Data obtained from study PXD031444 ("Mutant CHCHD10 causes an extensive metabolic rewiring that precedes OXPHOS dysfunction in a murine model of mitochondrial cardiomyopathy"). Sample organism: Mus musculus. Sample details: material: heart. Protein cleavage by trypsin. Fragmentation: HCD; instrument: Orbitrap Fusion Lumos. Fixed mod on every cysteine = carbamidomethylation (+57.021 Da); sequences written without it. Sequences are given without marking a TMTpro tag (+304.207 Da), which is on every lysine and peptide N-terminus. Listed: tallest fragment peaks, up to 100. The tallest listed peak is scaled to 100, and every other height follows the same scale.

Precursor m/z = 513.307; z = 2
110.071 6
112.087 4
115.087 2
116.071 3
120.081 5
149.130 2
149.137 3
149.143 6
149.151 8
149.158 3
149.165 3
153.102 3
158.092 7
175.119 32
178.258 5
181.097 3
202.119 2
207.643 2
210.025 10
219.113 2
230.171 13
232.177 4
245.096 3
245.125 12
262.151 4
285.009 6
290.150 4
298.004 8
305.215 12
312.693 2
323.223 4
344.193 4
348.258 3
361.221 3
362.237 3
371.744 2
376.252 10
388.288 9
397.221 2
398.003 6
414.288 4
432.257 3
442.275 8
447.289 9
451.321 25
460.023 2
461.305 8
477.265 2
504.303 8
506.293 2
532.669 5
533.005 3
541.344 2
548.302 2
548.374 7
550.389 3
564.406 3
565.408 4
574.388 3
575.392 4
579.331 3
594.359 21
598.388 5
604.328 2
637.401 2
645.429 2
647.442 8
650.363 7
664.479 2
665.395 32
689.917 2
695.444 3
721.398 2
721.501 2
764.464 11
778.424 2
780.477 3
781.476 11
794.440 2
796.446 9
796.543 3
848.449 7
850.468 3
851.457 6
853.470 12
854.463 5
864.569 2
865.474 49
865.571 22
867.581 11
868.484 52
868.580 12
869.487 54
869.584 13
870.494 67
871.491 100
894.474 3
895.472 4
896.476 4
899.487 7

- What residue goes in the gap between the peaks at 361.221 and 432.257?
  Observed 71.036, residue mass 71.037, matched to alanine (A).

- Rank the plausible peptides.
  AAFAVSR (prob. 99%)

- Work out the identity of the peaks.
  112.087 [immonium R-NH3], 120.081 [immonium F], 158.092 [y1-NH3], 175.119 [y1], 245.125 [y2-NH3], 262.151 [y2], 305.215 [tag ion], 344.193 [y3-NH3], 348.258 [a1], 361.221 [y3], 376.252 [b1], 432.257 [y4], 447.289 [b2], 504.303 [prec-H2O^2], 579.331 [y5], 594.359 [b3], 637.401 [a4], 650.363 [y6], 665.395 [b4], 764.464 [b5]

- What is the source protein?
  Trifunctional enzyme subunit beta, mitochondrial (Hadhb, Q99JY0), residues 233 to 239.

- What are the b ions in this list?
  b1, b2, b3, b4 and b5.

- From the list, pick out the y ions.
  y1, y2, y3, y4, y5 and y6.

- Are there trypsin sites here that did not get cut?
  No.